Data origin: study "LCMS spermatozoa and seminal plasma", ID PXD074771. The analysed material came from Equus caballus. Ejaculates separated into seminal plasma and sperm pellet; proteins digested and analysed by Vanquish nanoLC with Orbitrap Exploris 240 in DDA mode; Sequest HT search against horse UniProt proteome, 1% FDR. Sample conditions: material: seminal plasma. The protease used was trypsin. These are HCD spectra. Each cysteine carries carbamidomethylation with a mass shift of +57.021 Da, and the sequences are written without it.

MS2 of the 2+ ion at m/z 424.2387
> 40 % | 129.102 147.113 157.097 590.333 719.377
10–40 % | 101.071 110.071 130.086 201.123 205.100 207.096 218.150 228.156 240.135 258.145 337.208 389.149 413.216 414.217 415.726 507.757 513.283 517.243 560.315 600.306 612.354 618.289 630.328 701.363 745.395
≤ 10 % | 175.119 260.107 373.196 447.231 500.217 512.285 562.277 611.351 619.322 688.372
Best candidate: KEGAMIAK
Estimated confidence: almost certain, 99%
Other possibilities: none found
Molecular formula: C36H66N10O11S; Matched intensity: 56%; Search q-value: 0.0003; Organism: Equus caballus; Measured neutral mass: 846.463 Da
Peaks accounted for: 129.102 y1-H2O, 130.086 y1-NH3, 147.113 y1, 201.123 y2-NH3, 218.150 y2, 240.135 b2-H2O, 258.145 b2, 260.107 int(GAM), 389.149 int(EGAM), 415.726 p-NH3++, 500.217 b5-NH3, 517.243 b5, 590.333 y6, 630.328 b6, 701.363 b7, 719.377 y7